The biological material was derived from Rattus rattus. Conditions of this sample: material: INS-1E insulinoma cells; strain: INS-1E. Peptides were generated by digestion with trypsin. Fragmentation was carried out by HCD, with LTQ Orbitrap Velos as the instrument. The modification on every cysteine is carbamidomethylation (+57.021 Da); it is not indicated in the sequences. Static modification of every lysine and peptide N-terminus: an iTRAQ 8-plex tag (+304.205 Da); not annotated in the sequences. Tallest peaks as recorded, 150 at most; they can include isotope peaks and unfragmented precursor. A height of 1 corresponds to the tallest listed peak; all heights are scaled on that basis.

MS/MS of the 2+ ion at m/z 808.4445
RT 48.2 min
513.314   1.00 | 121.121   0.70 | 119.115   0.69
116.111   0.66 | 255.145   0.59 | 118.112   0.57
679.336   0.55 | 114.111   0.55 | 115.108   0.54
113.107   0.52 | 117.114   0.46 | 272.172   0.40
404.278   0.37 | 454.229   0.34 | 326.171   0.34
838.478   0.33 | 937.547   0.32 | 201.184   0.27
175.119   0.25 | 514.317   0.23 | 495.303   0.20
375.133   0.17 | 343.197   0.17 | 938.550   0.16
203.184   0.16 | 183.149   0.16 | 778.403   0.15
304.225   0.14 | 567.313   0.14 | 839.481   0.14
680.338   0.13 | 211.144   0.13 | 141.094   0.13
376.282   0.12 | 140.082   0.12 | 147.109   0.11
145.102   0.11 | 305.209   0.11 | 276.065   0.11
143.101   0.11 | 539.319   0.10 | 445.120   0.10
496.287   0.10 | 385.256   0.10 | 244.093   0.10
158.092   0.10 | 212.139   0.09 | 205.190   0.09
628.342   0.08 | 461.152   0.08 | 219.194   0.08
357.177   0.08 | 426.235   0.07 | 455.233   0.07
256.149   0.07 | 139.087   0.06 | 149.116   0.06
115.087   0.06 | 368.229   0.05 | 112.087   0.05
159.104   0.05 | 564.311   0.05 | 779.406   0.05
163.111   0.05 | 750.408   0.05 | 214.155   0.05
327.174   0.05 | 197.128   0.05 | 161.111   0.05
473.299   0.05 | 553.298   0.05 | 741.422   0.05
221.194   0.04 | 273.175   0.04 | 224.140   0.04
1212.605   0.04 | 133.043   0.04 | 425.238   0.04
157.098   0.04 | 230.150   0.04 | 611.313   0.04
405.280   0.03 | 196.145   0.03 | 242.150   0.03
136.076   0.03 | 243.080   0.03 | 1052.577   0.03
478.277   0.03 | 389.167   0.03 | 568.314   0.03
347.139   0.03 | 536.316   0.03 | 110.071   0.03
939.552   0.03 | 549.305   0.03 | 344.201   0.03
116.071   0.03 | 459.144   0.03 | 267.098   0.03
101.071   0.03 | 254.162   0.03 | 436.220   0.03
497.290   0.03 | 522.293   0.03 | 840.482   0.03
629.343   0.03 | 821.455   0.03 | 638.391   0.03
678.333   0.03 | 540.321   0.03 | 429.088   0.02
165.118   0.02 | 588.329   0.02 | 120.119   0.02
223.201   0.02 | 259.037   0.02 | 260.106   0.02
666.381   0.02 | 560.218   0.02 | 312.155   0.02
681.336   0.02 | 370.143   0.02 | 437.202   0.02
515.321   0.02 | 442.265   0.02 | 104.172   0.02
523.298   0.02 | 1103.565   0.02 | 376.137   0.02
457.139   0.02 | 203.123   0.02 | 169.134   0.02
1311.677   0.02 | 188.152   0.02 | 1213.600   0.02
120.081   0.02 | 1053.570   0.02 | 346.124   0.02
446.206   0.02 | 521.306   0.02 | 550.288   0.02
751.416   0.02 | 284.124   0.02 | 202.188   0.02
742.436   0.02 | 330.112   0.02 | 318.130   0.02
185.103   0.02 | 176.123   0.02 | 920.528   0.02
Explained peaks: [(175.119, "y1"), (272.172, "y2"), (385.256, "y3"), (513.314, "y4"), (628.342, "y5"), (741.422, "y6"), (838.478, "y7"), (937.547, "y8"), (1052.577, "y9"), (1212.605, "y10"), (404.278, "b1"), (564.311, "b2"), (679.336, "b3"), (778.403, "b4"), (1103.565, "b7"), (158.092, "y1-NH3"), (254.162, "y2-H2O"), (255.145, "y2-NH3"), (368.229, "y3-NH3"), (495.303, "y4-H2O"), (496.287, "y4-NH3"), (611.313, "y5-NH3"), (821.455, "y7-NH3"), (920.528, "y8-NH3"), (376.282, "a1"), (536.316, "a2"), (750.408, "a4"), (169.134, "int(VP-CO)"), (183.149, "int(PL-CO)"), (197.128, "int(VP)"), (211.144, "int(PL)"), (214.155, "int(QL-CO)"), (242.150, "int(QL)"), (244.093, "int(DQ)"), (276.065, "int(CD)"), (312.155, "int(DVP)"), (326.171, "int(PLD)"), (357.177, "int(LDQ)"), (375.133, "int(CDV)"), (425.238, "int(DVPL)"), (454.229, "int(PLDQ)"), (567.313, "int(PLDQL)"), (101.071, "immonium Q"), (112.087, "immonium R-NH3"), (133.043, "immonium C(cam)"), (305.209, "tag ion"), (113.107, "tag reporter"), (114.111, "tag reporter"), (115.108, "tag reporter"), (116.111, "tag reporter"), (117.114, "tag reporter"), (118.112, "tag reporter"), (119.115, "tag reporter"), (120.119, "tag reporter"), (121.121, "tag reporter"), (176.123, "y1 iso1"), (256.149, "y2-NH3 iso1"), (273.175, "y2 iso1"), (327.174, "int(PLD) iso1"), (376.137, "int(CDV) iso1"), (405.280, "b1 iso1"), (455.233, "int(PLDQ) iso1"), (497.290, "y4-NH3 iso1"), (514.317, "y4 iso1"), (515.321, "y4 iso2"), (568.314, "int(PLDQL) iso1"), (629.343, "y5 iso1"), (680.338, "b3 iso1"), (681.336, "b3 iso2"), (742.436, "y6 iso1"), (751.416, "a4 iso1"), (779.406, "b4 iso1"), (839.481, "y7 iso1"), (840.482, "y7 iso2"), (938.550, "y8 iso1"), (939.552, "y8 iso2"), (1053.570, "y9 iso1"), (1213.600, "y10 iso1")]
Potential peptides:
  VCDVPLDQLPR (99%)
Mods: only the fixed ones | Calculated monoisotopic mass: 1614.8706 Da | Intensity explained: 79% | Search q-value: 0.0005 | From protein: Phosphoglycerate mutase (Bpgm, Q7TP58) | Neutral mass: 1614.874 Da | Stretches of unproven order: none